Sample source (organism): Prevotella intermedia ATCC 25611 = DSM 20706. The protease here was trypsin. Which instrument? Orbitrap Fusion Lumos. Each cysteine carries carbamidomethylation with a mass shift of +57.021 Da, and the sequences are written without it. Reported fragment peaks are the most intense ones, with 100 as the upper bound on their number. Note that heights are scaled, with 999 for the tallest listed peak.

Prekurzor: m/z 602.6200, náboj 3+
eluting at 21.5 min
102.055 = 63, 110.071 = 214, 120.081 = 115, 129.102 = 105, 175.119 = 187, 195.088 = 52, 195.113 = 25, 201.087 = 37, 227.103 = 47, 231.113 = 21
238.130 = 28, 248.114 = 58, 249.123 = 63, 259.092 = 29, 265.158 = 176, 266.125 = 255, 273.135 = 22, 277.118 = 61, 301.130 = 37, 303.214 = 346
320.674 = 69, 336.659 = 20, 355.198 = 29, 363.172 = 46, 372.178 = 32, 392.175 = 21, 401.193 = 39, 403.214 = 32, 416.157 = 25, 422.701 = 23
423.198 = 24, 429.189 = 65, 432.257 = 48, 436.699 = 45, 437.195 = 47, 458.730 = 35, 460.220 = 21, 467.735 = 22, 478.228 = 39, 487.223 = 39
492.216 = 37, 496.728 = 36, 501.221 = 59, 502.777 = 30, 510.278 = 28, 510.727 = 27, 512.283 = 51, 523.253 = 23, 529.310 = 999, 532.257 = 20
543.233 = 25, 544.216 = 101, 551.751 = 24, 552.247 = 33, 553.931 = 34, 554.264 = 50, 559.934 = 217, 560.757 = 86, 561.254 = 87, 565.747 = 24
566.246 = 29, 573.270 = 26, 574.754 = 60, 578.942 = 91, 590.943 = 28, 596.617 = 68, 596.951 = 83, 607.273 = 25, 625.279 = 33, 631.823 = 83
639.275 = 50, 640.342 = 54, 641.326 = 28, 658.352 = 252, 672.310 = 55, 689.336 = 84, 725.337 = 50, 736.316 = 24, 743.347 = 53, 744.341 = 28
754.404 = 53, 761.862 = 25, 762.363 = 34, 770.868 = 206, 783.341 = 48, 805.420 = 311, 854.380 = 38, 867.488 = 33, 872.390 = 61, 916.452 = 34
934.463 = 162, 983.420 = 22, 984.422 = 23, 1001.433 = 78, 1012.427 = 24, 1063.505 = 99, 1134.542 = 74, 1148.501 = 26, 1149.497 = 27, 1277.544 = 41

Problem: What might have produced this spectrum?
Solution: AGHYDKAEEFEPEKR (confidence 99%)

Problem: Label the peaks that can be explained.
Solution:
imm(E): 102.055
imm(H): 110.071
imm(F): 120.081
y1+: 175.119
internal GH: 195.088
internal AE: 201.087
internal EP: 227.103
a3+: 238.130
b3-H2O+: 248.114
internal EF-CO: 249.123
internal EE: 259.092
y4++: 265.158
b3+: 266.125
internal HY-CO: 273.135
internal EF: 277.118
internal HY: 301.130
y2+: 303.214
y5-H2O++: 320.674
b6++: 336.659
internal PEK: 355.198
b7-H2O++: 363.172
b7++: 372.178
a4+: 401.193
y6++: 403.214
internal HYD: 416.157
b4+: 429.189
y3+: 432.257
b8++: 436.699
y7-H2O++: 458.730
y7++: 467.735
internal YDKA: 478.228
b9-H2O++: 492.216
b9++: 501.221
y4-NH3+: 512.283
y8-H2O++: 523.253
y4+: 529.310
y8++: 532.257
b5+: 544.216
y13+++: 559.934
b10-H2O++: 565.747
b10-NH3++: 566.246
b10++: 574.754
y14+++: 578.942
parent-H2O+++: 596.617
parent-NH3+++: 596.951
y10++: 631.823
b11++: 639.275
y5-H2O+: 640.342
y5-NH3+: 641.326
y5+: 658.352
b6+: 672.310
y11++: 689.336
b7-H2O+: 725.337
b7+: 743.347
y12-H2O++: 761.862
y12-H2O++ M+1: 762.363
y12++: 770.868
y6+: 805.420
b8-H2O+: 854.380
b8+: 872.390
y7-H2O+: 916.452
y7+: 934.463
b9-H2O+: 983.420
b9-H2O+ M+1: 984.422
b9+: 1001.433
y8+: 1063.505
y9+: 1134.542
b10+: 1148.501
b10+ M+1: 1149.497
b11+: 1277.544